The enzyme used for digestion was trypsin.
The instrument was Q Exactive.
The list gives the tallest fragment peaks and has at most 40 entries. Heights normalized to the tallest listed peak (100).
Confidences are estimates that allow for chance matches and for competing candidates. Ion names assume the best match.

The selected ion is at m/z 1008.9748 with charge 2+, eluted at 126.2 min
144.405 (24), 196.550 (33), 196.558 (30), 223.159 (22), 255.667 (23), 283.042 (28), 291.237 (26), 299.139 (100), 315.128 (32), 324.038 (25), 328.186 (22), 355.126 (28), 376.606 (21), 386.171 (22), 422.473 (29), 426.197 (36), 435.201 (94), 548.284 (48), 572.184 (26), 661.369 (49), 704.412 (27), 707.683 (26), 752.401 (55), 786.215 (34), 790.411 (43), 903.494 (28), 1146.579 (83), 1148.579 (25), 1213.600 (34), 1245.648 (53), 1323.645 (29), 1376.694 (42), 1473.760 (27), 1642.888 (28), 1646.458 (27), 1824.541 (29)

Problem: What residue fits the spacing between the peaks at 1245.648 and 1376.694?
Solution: The match is methionine (M): gap 131.046, residue mass 131.040.

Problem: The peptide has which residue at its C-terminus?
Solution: K, that is, lysine.

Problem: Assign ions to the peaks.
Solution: y3 +C[Carbamidomethyl]QK = 435.201, y4 +L = 548.284, y5 +L = 661.369, y6 +E = 790.411, y7 +I = 903.494, y9 +DQ = 1146.579, y10 +V = 1245.648, y11 +M = 1376.694, a2 = 299.139, int GGAE = 315.128

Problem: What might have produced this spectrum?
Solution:
1. YYGGAEMVDQIELLC[Carbamidomethyl]QK [confident]

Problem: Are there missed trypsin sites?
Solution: The peptide contains none.

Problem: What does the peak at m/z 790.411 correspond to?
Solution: m/z: 790.411 | Ion: y6 | Description: the last 6 residues (ELLCQK), charge 1+

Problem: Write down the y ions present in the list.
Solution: y3, y4, y5, y6, y7, y9, y10 and y11.